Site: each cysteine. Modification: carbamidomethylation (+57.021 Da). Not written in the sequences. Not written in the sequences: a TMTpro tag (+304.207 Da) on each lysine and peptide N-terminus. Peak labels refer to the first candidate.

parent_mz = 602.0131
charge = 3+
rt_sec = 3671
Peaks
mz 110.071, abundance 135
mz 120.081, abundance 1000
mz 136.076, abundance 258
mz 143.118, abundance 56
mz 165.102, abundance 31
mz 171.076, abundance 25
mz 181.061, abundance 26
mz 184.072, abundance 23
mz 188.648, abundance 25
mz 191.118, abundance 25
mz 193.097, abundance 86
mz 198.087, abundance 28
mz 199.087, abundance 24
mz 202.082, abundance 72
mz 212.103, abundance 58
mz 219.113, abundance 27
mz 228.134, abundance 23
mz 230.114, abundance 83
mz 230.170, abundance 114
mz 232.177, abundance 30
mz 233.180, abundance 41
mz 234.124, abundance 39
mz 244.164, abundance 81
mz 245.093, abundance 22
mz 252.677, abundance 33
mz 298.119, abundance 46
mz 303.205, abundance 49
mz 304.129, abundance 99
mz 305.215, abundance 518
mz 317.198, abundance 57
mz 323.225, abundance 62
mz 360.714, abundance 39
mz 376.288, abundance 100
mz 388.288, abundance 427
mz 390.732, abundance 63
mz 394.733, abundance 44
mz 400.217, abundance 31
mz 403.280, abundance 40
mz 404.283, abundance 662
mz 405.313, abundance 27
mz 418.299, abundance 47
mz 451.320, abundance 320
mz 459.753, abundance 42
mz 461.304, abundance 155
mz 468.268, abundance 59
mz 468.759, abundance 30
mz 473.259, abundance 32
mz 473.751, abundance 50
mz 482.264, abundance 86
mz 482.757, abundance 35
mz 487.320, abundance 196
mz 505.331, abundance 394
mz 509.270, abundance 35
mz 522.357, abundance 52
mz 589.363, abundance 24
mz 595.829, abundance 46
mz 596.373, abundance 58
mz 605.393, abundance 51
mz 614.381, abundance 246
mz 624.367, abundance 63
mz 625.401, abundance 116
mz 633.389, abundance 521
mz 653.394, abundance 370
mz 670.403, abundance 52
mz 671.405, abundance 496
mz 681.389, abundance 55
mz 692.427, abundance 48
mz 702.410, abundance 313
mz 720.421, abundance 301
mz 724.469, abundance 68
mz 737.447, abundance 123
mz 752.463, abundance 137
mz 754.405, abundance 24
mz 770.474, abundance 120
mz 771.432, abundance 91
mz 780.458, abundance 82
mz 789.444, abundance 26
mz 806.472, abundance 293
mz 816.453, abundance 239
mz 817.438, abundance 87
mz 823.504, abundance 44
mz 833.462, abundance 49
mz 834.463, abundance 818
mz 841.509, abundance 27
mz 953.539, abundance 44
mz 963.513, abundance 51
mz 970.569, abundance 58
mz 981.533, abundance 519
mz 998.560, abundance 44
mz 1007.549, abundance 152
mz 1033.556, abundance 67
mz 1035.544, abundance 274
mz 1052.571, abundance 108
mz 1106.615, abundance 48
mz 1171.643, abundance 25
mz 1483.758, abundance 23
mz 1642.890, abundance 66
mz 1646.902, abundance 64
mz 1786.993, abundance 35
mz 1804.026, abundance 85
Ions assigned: none
Proposed peptide: no reliable match

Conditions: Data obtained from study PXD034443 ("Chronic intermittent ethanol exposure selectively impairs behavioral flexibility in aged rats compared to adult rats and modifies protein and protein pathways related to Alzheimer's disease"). organism=Rattus norvegicus. Sample details: material: hippocampus; time: young adult (8 weeks old at start); tmt mix: ethanol gavage and water gavage rats; fraction: 13. Digest: trypsin. For these measurements the instrument was Q Exactive HF.